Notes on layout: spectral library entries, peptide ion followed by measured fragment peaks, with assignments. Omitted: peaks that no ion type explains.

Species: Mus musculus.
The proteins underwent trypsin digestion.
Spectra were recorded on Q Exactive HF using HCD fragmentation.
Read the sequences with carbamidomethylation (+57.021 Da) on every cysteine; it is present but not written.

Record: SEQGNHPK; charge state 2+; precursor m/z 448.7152
Peak: 110.072 / 38 "imm. H"
Peak: 129.103 / 37 "y1-H2O"
Peak: 130.087 / 8 "y1-NH3"
Peak: 147.113 / 16 "y1"
Peak: 158.093 / 4 "int QG-CO"
Peak: 186.087 / 4 "int QG"
Peak: 189.087 / 100 "a2"
Peak: 199.071 / 6 "b2-H2O"
Peak: 217.082 / 26 "b2"
Peak: 226.155 / 17 "y2-H2O"
Peak: 235.119 / 10 "int HP"
Peak: 244.166 / 70 "y2"
Peak: 252.109 / 7 "int NH"
Peak: 309.131 / 15 "int GNH"
Peak: 332.164 / 5 "y6-NH3++"
Peak: 363.214 / 5 "y3-H2O"
Peak: 381.224 / 11 "y3"
Peak: 437.189 / 7 "int QGNH"
Peak: 495.266 / 4 "y4"
Peak: 535.262 / 5 "y5-NH3"
Peak: 552.289 / 31 "y5"
Peak: 663.320 / 37 "y6-NH3"
Peak: 680.348 / 17 "y6"
ID confidence: secure, 99%

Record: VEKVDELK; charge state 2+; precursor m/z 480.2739
Peak: 129.103 / 100 "y1-H2O"
Peak: 130.087 / 31 "y1-NH3"
Peak: 147.113 / 38 "y1"
Peak: 201.124 / 51 "a2"
Peak: 215.103 / 8 "int VD"
Peak: 215.139 / 4 "int EL-CO"
Peak: 217.082 / 3 "int DE-CO"
Peak: 229.119 / 16 "b2"
Peak: 240.135 / 21 "int EK-H2O"
Peak: 242.186 / 4 "y2-H2O"
Peak: 243.134 / 4 "int EL"
Peak: 245.077 / 11 "int DE"
Peak: 258.145 / 4 "int EK"
Peak: 260.197 / 34 "y2"
Peak: 339.203 / 5 "b3-H2O"
Peak: 343.198 / 6 "int KVD"
Peak: 344.146 / 19 "int VDE"
Peak: 357.213 / 5 "b3"
Peak: 357.706 / 4 "y6-NH3++"
Peak: 358.161 / 6 "int DEL"
Peak: 366.219 / 4 "y6++"
Peak: 371.229 / 15 "y3-H2O"
Peak: 389.240 / 10 "y3"
Peak: 421.735 / 6 "y7-H2O++"
Peak: 438.272 / 4 "b4-H2O"
Peak: 456.282 / 7 "b4"
Peak: 457.230 / 4 "int VDEL"
Peak: 472.241 / 10 "int EKVD"
Peak: 504.267 / 26 "y4"
Peak: 571.310 / 3 "b5"
Peak: 585.326 / 8 "y5-H2O"
Peak: 603.336 / 42 "y5"
Peak: 731.431 / 37 "y6"
Peak: 842.464 / 6 "y7-H2O"
Peak: 860.474 / 18 "y7"
ID confidence: secure, 99%